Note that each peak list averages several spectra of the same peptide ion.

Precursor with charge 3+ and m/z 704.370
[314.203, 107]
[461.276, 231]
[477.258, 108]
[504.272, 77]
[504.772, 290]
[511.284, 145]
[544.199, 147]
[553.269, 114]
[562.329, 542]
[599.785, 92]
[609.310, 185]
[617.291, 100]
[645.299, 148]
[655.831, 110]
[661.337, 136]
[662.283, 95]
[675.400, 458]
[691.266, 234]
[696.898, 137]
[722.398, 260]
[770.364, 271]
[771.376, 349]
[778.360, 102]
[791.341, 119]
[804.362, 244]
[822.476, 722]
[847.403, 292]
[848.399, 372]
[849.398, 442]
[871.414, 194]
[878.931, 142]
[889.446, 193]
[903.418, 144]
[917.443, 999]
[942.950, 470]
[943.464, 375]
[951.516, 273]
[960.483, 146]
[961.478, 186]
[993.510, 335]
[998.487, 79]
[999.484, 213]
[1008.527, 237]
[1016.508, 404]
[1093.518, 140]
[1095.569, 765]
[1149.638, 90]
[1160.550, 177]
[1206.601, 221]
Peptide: LIGAHYDFVSGEFLTWKK (99%)
Modifications: none; Elemental formula: C102H147N23O26; Calculated mass: 2110.0888 Da; Explained intensity: 56%; Residues the ladder does not order: G3-A4, H5-D7, W16-K18
Annotated peaks:
- 461.276: y(3)+
- 504.772: y(8)++
- 562.329: y(4)+
- 645.299: b(12)++
- 675.400: y(5)+
- 770.364: b(7)+
- 822.476: y(6)+
- 878.931: y(14)++
- 889.446: a(8)+
- 917.443: b(8)+
- 942.950: y(16)++
- 943.464: y(16)++ isotope
- 951.516: y(7)+
- 998.487: b(9)-H2O+
- 999.484: y(17)++
- 1008.527: y(8)+
- 1016.508: b(9)+
- 1095.569: y(9)+
- 1160.550: b(11)+

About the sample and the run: This one is from Zea mays. The method of fragmentation was CID.